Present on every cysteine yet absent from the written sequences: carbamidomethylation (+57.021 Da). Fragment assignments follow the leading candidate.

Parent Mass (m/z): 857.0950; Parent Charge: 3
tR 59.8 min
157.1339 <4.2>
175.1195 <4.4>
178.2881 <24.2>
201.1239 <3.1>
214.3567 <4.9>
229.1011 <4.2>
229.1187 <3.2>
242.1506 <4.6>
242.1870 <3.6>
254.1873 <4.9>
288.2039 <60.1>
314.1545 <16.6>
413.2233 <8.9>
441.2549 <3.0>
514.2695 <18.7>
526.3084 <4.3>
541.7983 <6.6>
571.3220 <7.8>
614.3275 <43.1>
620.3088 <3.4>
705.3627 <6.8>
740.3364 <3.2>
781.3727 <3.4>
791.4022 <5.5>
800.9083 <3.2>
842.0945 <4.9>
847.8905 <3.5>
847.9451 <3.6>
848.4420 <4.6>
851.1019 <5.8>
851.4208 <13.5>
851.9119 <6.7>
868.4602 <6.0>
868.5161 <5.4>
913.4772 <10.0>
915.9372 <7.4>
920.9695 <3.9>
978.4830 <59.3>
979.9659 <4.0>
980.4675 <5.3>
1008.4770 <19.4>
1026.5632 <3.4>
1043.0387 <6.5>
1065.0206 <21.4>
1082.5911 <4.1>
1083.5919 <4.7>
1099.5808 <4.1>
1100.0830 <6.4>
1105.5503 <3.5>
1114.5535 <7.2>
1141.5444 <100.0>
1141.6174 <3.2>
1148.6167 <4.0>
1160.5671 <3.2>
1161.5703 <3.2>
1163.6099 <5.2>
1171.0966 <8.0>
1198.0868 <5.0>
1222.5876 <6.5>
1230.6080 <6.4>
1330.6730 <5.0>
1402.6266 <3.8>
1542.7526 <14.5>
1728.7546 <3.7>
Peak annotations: nothing assigned
Best candidate: no reliable match
Neutral mass: 2568.263 Da

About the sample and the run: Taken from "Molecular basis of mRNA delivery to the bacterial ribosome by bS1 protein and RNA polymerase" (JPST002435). Source organism: Escherichia coli. Sample details: fraction: peptide SEC fraction 7. The protein sample was treated with trypsin for digestion. Peptides were fragmented with HCD and the spectra were recorded on Orbitrap Fusion Lumos.